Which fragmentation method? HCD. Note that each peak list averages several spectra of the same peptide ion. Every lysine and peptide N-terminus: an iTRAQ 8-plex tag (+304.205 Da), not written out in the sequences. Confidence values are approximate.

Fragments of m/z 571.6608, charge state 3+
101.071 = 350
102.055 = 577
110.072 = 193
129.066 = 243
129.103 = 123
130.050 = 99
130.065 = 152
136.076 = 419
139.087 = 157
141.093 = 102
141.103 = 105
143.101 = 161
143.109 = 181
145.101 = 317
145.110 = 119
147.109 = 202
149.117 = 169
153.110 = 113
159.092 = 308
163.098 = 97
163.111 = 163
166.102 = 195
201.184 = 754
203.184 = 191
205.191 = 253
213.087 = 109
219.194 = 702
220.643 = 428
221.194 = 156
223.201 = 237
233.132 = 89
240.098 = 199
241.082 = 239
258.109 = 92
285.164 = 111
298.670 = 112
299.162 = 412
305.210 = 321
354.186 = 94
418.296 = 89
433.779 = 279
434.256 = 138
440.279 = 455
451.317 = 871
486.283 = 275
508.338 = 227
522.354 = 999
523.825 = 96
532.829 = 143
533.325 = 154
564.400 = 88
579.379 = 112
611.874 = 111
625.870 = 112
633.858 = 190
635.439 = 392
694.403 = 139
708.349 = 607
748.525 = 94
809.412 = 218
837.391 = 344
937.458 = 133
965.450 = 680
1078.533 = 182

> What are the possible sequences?
Q[Gln->pyro-Glu]EYEQLIAK (very high, 99%)

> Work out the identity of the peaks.
y_1 at 451.317; y_2 at 522.354; y_3 at 635.439; y_4 at 748.525; b_3 at 708.349; b_4 at 837.391; b_5 at 965.450; b_6 at 1078.533; a_5 at 937.458; Imm-Q at 101.071; Imm-E at 102.055; Imm-Y at 136.076; tag ion at 305.210

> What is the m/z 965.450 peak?
m/z 965.450 = b_5; the first 5 residues (QEYEQ), charge 1+.